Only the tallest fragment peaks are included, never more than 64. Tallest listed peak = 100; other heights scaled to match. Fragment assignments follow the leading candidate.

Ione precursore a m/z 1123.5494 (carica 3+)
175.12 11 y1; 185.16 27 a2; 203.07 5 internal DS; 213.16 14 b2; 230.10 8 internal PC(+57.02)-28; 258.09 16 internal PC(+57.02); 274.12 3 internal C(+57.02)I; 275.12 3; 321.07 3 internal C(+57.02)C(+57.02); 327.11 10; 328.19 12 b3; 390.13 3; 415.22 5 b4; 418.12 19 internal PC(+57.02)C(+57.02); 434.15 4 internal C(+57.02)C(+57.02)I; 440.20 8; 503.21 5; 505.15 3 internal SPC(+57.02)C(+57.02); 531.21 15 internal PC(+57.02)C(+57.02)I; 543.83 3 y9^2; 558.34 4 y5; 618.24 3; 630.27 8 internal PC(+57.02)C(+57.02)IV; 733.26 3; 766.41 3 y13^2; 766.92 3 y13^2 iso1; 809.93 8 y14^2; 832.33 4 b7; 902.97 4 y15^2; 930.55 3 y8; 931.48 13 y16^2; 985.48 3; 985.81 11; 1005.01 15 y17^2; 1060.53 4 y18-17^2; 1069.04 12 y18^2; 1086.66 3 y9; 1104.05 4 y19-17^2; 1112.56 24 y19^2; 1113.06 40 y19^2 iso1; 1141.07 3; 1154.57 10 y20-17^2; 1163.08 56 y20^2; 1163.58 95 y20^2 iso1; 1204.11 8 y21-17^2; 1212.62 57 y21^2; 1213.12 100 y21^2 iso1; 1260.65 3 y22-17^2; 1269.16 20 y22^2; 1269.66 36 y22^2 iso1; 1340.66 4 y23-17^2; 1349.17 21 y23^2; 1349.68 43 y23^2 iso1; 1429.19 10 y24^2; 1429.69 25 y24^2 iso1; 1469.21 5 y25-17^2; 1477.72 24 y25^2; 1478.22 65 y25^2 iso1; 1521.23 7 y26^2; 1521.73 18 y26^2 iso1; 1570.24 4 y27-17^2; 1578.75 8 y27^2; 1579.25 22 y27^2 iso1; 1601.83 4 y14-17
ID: LVDSPC(+57.02)C(+57.02)IVTSQFGWSANMERIMKAQALR
Estimated confidence: 99%
Alternative assignments: none
Elemental formula: C144H234N42O43S4; Calculated mass: 3367.6298 Da; Precursor error: -1.0 ppm; Intensity explained: 95%; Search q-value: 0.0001; Organism: Drosophila melanogaster

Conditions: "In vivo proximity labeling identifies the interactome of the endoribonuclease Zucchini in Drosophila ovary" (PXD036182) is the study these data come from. In terms of species, the sample is from Drosophila melanogaster. Sample conditions: material: ovary; genotype: transgenic Zucchini-TurboID; treatment: bait: Zucchini-TurboID; extract: streptavidin-enriched biotinylated peptides. Proteins were digested with trypsin. MS instrument: Orbitrap Eclipse | fragmentation: HCD.